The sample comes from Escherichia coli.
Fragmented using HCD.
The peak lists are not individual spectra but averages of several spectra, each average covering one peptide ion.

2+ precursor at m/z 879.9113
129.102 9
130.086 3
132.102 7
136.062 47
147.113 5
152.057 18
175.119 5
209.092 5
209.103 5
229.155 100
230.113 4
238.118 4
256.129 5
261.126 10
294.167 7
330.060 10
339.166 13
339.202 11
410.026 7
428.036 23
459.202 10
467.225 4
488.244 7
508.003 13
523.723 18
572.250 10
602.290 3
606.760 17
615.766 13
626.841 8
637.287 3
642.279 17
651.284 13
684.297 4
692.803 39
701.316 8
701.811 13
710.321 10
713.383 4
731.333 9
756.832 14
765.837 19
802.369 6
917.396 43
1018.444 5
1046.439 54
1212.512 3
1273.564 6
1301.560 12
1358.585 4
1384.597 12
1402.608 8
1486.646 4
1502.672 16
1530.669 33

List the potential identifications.
- RHGHNEADEPSATQPL (0.99)

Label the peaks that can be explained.
ion	m/z
y1	132.10
y2	229.16
y7	713.38
b2	294.17
b4	488.24
b5	602.29
b6	731.33
b7	802.37
b8	917.40
b8++	459.20
b9	1046.44
b9++	523.72
b10++	572.25
b11++	615.77
b12	1301.56
b12++	651.28
b13	1402.61
b13++	701.81
b14	1530.67
b14++	765.84
y3-H2O	339.20
b11-H2O	1212.51
b11-H2O++	606.76
b12-H2O++	642.28
b13-H2O	1384.60
b13-H2O++	692.80
b14-H2O++	756.83
a9	1018.44
a12	1273.56
a14	1502.67
int(TQ)	230.11
int(PSA-H2O)	238.12
int(PSA)	256.13

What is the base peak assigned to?
m/z 229.155 is y2: the last 2 residues (PL), charge 1+.